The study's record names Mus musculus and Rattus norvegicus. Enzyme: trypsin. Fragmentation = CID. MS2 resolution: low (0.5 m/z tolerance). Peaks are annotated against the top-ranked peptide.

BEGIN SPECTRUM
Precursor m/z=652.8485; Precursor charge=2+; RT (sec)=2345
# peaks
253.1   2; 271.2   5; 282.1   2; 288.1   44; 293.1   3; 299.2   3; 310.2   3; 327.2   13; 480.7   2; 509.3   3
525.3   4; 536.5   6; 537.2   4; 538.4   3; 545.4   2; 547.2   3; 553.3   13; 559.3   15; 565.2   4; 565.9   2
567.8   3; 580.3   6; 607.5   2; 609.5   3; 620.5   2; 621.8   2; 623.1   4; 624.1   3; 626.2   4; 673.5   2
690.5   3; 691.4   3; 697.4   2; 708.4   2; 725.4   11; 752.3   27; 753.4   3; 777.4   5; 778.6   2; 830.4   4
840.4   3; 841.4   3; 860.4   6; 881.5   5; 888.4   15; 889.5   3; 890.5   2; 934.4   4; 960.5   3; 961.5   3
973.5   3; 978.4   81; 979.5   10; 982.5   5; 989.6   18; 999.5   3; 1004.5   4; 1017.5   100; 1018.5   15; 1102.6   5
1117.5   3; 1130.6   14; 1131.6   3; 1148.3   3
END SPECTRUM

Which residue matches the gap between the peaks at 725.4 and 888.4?
A difference of 163.0 is observed; it matches tyrosine (Y), residue mass 163.1.

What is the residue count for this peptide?
11 residues in total.

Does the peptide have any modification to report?
No modifications to list.

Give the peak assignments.
271.2 [y2-NH3] | 288.1 [y2] | 299.2 [a3] | 310.2 [b3-NH3] | 327.2 [b3] | 525.3 [a5] | 553.3 [b5] | 567.8 [y9(2+)] | 580.3 [y4] | 697.4 [a7] | 708.4 [b7-NH3] | 725.4 [b7] | 752.3 [y6] | 753.4 [y6 isotope] | 860.4 [a8] | 888.4 [b8] | 889.5 [b8 isotope] | 961.5 [y8-NH3] | 978.4 [y8] | 979.5 [y8 isotope] | 989.6 [a9] | 999.5 [b9-H2O] | 1017.5 [b9] | 1018.5 [b9 isotope] | 1102.6 [a10] | 1117.5 [y9-NH3] | 1130.6 [b10] | 1131.6 [b10 isotope]

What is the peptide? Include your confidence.
GLRPETAYELR (firm, 99%)

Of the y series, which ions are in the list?
y2, y4, y6, y8 and y9.

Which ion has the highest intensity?
m/z 1017.5 = b9; the first 9 residues (GLRPETAYE), charge 1+.

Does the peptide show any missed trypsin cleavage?
No, none.